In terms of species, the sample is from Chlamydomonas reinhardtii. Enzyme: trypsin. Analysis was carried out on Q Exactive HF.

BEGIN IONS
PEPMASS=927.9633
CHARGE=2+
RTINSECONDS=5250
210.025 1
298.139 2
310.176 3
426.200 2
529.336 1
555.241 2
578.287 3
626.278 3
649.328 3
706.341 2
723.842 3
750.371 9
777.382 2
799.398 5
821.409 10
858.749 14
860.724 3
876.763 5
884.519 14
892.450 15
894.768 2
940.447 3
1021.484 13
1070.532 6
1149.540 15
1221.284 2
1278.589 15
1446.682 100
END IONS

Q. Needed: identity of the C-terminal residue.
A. Arginine [R].

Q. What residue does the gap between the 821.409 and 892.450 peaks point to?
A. The spacing of 71.041 matches alanine (A), whose residue mass is 71.037.

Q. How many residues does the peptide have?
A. Residue count: 19.

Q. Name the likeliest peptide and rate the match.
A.
1) [Gln->pyro-Glu]-QVVVPAEQEAATAASTSGR, 99%

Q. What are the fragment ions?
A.
578.287 → y6
649.328 → y7
750.371 → y8
821.409 → y9
892.450 → y10
1021.484 → y11
1149.540 → y12
1278.589 → y13
1446.682 → y15
723.842 → y15 2+
310.176 → b3
298.139 → PAE internal
426.200 → PAEQ internal
555.241 → PAEQE internal
626.278 → PAEQEA internal

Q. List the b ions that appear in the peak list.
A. b3.

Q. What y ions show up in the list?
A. y6, y7, y8, y9, y10, y11, y12, y13 and y15.